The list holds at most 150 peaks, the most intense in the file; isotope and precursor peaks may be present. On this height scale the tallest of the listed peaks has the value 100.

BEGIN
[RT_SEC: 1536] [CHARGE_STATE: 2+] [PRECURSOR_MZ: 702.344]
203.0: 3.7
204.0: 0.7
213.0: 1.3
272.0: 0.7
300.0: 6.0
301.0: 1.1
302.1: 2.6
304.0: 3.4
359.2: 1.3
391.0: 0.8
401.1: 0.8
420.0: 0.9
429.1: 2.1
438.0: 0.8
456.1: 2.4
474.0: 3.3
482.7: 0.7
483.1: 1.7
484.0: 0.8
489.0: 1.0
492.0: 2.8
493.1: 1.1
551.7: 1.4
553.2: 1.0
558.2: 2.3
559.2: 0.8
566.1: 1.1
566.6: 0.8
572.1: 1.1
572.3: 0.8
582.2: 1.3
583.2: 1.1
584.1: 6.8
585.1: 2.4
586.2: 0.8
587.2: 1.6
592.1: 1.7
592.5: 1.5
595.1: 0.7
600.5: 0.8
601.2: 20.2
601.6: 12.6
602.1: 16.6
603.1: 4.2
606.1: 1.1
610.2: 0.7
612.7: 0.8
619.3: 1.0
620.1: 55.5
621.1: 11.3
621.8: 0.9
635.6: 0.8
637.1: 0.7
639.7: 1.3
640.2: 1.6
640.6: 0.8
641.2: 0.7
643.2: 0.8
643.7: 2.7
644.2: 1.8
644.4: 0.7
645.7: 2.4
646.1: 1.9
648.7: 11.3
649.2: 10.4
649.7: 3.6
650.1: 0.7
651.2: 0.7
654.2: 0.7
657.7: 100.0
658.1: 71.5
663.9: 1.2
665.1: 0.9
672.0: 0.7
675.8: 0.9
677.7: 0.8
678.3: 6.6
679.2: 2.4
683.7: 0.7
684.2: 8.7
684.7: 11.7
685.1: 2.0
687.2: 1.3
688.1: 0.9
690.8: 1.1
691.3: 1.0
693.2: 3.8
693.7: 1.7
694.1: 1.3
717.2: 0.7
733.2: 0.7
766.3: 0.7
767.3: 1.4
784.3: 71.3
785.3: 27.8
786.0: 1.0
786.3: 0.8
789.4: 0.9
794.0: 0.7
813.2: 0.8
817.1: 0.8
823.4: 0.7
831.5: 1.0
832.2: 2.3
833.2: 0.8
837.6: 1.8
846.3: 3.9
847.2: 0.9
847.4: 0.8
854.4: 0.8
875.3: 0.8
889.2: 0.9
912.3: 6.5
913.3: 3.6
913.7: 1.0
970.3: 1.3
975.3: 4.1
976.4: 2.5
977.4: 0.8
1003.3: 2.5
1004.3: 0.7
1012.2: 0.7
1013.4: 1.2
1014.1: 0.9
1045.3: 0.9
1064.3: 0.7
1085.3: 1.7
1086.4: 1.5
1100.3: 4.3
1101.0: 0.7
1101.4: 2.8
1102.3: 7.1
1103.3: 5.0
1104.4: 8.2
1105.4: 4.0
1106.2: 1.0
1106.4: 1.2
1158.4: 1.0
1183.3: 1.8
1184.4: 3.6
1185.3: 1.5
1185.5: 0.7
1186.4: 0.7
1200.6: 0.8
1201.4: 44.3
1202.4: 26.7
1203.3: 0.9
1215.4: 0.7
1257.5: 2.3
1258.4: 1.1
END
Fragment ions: nothing assigned
Hits: no confident match
Precursor neutral mass: 1402.673 Da

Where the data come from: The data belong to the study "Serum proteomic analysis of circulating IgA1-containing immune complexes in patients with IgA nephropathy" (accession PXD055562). The specimen is from Homo sapiens. enzyme=trypsin. Mass spectrometer LTQ Orbitrap Velos, fragmentation CID. Low-resolution MS/MS; allow 0.5 m/z on fragment masses.